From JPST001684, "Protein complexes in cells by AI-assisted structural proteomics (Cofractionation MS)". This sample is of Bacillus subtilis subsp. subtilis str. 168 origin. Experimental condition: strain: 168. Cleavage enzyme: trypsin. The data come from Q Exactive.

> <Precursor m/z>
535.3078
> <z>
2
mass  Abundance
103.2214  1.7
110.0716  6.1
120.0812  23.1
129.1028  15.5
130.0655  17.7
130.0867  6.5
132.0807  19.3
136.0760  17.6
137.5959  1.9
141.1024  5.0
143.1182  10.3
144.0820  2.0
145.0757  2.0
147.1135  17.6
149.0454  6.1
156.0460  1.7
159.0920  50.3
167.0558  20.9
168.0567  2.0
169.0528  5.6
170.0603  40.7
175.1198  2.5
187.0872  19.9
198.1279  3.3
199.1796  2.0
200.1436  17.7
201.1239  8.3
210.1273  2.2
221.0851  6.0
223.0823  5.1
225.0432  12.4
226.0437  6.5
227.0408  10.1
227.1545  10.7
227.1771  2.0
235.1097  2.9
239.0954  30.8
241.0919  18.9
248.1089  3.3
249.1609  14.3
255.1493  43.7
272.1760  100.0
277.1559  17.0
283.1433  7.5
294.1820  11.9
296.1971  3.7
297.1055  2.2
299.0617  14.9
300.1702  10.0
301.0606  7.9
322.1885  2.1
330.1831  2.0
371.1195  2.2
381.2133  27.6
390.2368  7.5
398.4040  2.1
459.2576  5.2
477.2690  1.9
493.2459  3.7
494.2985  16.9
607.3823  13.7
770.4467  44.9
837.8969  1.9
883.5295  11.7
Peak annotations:
* 147.1135 = y1 +K
* 294.1820 = y2 +F
* 381.2133 = y3 +S
* 494.2985 = y4 +L
* 607.3823 = y5 +I
* 770.4467 = y6 +Y
* 883.5295 = y7 +I
* 300.1702 = b2 +WI
* 129.1028 = y1-H2O
* 130.0867 = y1-NH3
* 277.1559 = y2-NH3
* 477.2690 = y4-NH3
* 272.1760 = a2
* 199.1796 = int. IL-CO
* 201.1239 = int. LS
* 227.1771 = int. IL
* 235.1097 = int. SF
* 390.2368 = int. IYI
* 120.0812 = immonium F
* 136.0760 = immonium Y
* 159.0920 = immonium W
Best hit: WIYILSFK
Reliability: almost certain, 99%
Other candidates: none close
Elemental formula: C56H80N10O11
Calculated monoisotopic mass: 1068.6008 Da
Explained intensity: 50%
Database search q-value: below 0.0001
Protein's organism: Bacillus subtilis
Stretches of unproven order: none